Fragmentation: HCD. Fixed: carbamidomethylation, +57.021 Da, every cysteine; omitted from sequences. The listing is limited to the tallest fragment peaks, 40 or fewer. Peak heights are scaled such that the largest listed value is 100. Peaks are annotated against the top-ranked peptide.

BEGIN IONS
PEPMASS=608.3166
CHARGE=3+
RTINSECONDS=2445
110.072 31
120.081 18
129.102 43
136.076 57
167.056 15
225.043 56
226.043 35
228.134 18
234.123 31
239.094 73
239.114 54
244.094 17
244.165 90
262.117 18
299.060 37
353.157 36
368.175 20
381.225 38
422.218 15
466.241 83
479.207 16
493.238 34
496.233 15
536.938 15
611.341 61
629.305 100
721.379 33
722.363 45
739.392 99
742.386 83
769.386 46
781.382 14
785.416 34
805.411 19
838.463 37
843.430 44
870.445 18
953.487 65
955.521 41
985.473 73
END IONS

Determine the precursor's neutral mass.
Multiplying (m/z − 1.00728) by 3 gives a neutral mass of 1821.928 Da.

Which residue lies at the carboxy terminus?
Lysine (K).

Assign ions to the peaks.
110.072 imm H; 129.102 y1-H2O; 136.076 imm Y; 228.134 NI internal; 239.114 b2; 244.094 QD internal; 244.165 y2; 353.157 b3; 368.175 MVH internal; 381.225 y3; 466.241 b4; 493.238 b8++; 496.233 QMVH internal; 629.305 b5; 722.363 y6-NH3; 739.392 y6; 742.386 b6; 781.382 b13-H2O++; 838.463 y7; 870.445 b7; 953.487 y8; 985.473 b8

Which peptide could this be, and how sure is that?
THNIYLQDVQMVHPK
Confidence in the match: 0.99

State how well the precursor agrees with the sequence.
Using the theoretical m/z of 608.3138, one obtains an error of +4.6 ppm.

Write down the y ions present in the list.
y2, y3, y6, y7 and y8.

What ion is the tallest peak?
The annotation at m/z 629.305 is b5, which stands for the first 5 residues (THNIY), charge 1+.

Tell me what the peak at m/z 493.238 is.
For m/z 493.238, the assignment is b8++: the first 8 residues (THNIYLQD), charge 2+.